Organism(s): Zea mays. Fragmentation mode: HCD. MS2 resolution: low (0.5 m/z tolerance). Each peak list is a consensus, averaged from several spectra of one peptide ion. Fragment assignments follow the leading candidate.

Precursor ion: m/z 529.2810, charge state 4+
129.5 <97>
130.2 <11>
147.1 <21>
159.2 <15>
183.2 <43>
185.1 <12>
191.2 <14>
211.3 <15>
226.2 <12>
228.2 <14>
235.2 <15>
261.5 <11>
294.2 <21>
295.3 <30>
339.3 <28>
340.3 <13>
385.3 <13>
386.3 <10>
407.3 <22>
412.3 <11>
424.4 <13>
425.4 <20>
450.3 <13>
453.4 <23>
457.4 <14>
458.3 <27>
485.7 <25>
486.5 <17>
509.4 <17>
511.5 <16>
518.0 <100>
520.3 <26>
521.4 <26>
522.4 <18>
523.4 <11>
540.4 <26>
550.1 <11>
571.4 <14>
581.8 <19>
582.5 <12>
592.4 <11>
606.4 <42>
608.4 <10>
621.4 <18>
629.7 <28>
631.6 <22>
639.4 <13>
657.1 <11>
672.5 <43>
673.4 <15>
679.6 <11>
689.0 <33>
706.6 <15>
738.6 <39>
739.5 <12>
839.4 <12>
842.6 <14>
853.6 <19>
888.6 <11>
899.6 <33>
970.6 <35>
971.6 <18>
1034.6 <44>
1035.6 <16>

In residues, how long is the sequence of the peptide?
It has 20 residues.

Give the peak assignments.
[(147.1, "y1"), (183.2, "a2"), (211.3, "b2"), (339.3, "b3"), (450.3, "y3"), (453.4, "b4"), (518.0, "y10++"), (521.4, "y4"), (540.4, "b5"), (592.4, "y5"), (621.4, "b6-H2O"), (631.6, "y12++"), (639.4, "b6"), (689.0, "y13++"), (738.6, "y14++"), (853.6, "b8"), (888.6, "y17++"), (1034.6, "y10"), (1035.6, "y10 13C")]

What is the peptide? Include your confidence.
PLQNSVVDVKPSGNSAAM(ox)RK, probability 99%

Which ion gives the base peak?
You are looking at y10++ at m/z 518.0, which corresponds to the last 10 residues (PSGNSAAMRK), charge 2+.

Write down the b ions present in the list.
b2, b3, b4, b5, b6 and b8.

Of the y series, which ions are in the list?
y1, y3, y4, y5, y10, y12, y13, y14 and y17.